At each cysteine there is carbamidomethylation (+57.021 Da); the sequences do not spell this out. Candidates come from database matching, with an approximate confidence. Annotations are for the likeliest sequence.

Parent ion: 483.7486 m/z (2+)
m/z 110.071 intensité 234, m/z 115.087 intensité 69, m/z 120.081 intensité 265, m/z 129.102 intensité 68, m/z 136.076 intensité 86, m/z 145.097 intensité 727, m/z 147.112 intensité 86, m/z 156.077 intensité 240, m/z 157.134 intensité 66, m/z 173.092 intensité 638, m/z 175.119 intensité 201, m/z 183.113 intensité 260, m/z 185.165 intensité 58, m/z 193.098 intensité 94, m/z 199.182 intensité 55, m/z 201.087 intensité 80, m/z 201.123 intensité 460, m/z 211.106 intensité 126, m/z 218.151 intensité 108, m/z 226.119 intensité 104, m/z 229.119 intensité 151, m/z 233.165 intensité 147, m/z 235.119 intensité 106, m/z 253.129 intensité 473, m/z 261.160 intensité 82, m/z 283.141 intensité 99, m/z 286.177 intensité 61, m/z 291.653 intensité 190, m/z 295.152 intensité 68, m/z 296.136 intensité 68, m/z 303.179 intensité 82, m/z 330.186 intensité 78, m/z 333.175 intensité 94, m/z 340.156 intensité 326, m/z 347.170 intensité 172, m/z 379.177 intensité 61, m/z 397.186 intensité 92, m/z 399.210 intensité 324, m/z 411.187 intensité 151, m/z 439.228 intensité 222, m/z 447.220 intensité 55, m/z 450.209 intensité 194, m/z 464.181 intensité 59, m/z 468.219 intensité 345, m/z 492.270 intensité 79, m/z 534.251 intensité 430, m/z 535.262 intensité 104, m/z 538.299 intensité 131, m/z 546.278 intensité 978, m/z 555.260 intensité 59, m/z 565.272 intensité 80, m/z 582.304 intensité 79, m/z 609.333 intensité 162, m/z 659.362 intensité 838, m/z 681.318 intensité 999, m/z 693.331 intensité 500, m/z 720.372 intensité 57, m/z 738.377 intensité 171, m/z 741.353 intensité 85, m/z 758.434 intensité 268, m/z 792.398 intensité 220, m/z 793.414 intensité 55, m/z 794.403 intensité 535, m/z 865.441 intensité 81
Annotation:
147.112	y1 +K
218.151	y2 +A
333.175	y3 +D
447.220	y4 +N
534.251	y5 +S
681.318	y6 +F
794.403	y7 +I
865.441	y8 +A
173.092	b2 +TA
286.177	b3 +I
129.102	y1-H2O
201.123	y2-NH3
145.097	a2
464.181	internal FSND
120.081	F immonium
Proposed sequence: TAIFSNDAK
Confidence: confident
Modified residues: none
Formula: C42H67N11O15
Intensity explained: 34%
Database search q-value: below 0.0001
Protein: Eukaryotic translation initiation factor 3 subunit B (EIF3B, A0A8D3CIM3)
Position in protein: 238-246
Taxon: Scophthalmus maximus
Neutral mass: 965.483 Da
Order taken from the database: none
Probable second peptide in the scan: ASHTAPQVLFSHR (3+), giving y1 175.119, b3 296.136, y3 399.210, b5 468.219, y4 546.278, b6 565.272, y5 659.362, b7 693.331, y6 758.434, b8 792.398

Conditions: Sample from Scophthalmus maximus. Sample details: material: liver lipid droplets; time: 48 hours post-injection; treatment: PBS injection (control). The proteins were cleaved with trypsin. Mass spectrometer Q Exactive HF, fragmentation HCD.